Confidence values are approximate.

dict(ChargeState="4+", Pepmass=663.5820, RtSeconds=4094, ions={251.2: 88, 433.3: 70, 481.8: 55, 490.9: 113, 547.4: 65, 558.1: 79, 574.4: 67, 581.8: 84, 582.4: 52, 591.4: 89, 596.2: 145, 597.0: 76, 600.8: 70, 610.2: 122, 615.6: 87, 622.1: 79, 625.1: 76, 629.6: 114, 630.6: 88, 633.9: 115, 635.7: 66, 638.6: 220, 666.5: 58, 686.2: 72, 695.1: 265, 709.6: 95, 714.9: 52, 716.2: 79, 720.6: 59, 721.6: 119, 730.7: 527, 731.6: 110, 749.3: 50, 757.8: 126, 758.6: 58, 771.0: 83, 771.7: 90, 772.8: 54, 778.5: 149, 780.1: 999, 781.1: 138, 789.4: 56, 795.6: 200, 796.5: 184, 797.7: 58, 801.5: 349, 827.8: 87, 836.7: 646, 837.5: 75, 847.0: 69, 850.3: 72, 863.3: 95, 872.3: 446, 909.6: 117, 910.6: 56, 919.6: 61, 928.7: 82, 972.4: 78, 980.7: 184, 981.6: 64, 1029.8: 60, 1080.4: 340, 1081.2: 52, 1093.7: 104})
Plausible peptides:
  LHLETDSLALVALGALDTALYAAGSK with a potassium ion in place of a proton (+37.956 Da) (unlocalised)	90%
Annotation: 433.3 [y5], 574.4 [y11^2+], 638.6 [y13^2+], 695.1 [y14^2+], 730.7 [y15^2+], 780.1 [y16^2+], 836.7 [y17^2+], 872.3 [y18^2+], 928.7 [y19^2+], 1029.8 [y21^2+], 1080.4 [y22^2+], 251.2 [b2], 909.6 [b8], 980.7 [b9], 490.9 [b9^2+], 1093.7 [b10], 629.6 [y13-H2O^2+], 721.6 [y15-H2O^2+], 827.8 [y17-H2O^2+], 863.3 [y18-H2O^2+], 919.6 [y19-H2O^2+], 778.5 [b7-H2O], 709.6 [y7 or b6], 910.6 [b8 M+1], 981.6 [b9 M+1]

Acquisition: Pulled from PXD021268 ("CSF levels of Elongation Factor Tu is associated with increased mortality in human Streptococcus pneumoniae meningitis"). Taxonomy: Homo sapiens. The digesting enzyme was trypsin. Precursors were fragmented using CID; instrument: LTQ Orbitrap. Fragments were measured at unit resolution, so match them within 0.5 m/z.